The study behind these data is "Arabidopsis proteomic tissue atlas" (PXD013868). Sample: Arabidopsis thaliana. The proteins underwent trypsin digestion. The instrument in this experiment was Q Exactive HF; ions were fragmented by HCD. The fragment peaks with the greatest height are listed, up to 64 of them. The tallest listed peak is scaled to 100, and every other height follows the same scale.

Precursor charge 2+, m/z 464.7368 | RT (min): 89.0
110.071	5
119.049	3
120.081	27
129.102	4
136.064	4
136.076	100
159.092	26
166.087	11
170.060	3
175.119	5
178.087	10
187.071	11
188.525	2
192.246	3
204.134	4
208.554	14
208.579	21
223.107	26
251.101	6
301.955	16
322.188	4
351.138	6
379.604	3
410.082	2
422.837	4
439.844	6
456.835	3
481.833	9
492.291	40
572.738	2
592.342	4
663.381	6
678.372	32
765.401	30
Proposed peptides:
  YSWGLFR [very high]
Chemical formula: C46H61N11O10; Calculated monoisotopic mass: 927.4603 Da; Bond coverage: 5 of 6; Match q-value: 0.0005; Order taken from the database: G4-L5
Fragment annotation: imm(Y) at 136.076 | y4 at 492.291 | y5 at 678.372 | y6 at 765.401 | imm(F) at 120.081 | imm(W) at 159.092 | a2 at 223.107 | b2 at 251.101 | y1 at 175.119 | y2 at 322.188